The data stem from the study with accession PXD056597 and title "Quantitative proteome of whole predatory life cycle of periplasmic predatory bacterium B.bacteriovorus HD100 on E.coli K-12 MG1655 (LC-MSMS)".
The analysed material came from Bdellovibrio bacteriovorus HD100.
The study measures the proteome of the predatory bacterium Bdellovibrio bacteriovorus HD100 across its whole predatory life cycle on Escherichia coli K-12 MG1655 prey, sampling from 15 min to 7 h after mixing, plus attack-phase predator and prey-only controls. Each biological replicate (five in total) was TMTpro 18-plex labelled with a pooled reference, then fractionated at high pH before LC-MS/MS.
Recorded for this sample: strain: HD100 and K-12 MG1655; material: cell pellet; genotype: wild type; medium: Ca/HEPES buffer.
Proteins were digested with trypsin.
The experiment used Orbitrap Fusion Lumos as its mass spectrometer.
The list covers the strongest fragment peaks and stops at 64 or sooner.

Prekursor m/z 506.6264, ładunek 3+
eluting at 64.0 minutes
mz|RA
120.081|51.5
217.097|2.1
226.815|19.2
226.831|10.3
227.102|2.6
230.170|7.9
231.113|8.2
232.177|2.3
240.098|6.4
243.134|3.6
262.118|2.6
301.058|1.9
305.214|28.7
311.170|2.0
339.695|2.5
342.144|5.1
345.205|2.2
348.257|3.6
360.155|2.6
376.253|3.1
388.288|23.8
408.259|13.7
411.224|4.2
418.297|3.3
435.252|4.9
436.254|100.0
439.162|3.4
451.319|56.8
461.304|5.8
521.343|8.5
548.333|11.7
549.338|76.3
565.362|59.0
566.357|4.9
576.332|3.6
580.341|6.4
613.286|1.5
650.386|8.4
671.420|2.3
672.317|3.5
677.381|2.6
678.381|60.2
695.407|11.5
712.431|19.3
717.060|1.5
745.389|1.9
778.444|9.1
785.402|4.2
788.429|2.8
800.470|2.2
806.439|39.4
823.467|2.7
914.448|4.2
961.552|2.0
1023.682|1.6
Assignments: 451.319 y(1) +K[+304.2071] | 565.362 y(2) +N | 712.431 y(3) +F | 436.254 b(1) +[+304.2071]-M | 549.338 b(2) +I | 678.381 b(3) +E | 806.439 b(4) +Q | 548.333 y(2)-NH3 | 695.407 y(3)-NH3 | 823.467 y(4)-NH3 | 788.429 b(4)-H2O | 408.259 a(1) | 521.343 a(2) | 650.386 a(3) | 778.444 a(4) | 243.134 internal IE | 262.118 internal FN | 120.081 immonium F | 305.214 whole tag
Match: [+304.2071]-MIEQFNK[+304.2071], 50%; [+304.2071]-MLEQFNK[+304.2071], 50%
I/L variants: identical fragment masses.